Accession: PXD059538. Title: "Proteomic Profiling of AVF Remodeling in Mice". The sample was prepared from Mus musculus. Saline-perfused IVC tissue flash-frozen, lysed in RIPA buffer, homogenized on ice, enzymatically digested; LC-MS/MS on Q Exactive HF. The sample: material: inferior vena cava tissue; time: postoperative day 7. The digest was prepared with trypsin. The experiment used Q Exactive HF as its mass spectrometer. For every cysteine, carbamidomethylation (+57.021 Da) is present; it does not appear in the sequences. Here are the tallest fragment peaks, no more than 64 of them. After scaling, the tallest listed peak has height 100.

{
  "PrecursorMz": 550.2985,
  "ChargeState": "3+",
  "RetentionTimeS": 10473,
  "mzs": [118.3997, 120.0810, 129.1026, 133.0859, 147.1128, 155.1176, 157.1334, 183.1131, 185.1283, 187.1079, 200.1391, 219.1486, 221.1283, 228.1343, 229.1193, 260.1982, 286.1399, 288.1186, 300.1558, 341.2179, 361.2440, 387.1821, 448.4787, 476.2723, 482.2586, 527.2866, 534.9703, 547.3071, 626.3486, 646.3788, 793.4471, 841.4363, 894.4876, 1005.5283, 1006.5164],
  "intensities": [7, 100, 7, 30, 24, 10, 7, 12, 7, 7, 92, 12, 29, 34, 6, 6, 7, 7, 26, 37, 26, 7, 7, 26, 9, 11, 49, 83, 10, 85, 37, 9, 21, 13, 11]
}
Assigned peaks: 120.08 is imm. F, 129.10 is y1-H2O, 147.11 is y1, 157.13 is LA-CO internal, 185.13 is LA internal, 200.14 is a2, 228.13 is b2, 229.12 is VE internal, 260.20 is y2, 286.14 is ADV internal, 288.12 is ADT internal, 300.16 is LAD internal, 341.22 is b3, 361.24 is y3, 476.27 is y4, 527.29 is b5, 547.31 is y5, 626.35 is b6, 646.38 is y6, 793.45 is y7, 894.49 is y8, 1005.53 is y9-H2O, 1006.52 is y9-NH3
Plausible peptides:
#1 NLLADVETFVADTLK (0.99)
Mods: none | Precursor error: +1.0 ppm | Explained intensity: 78% | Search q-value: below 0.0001 | Organism: Mus musculus | Neutral mass: 1647.874 Da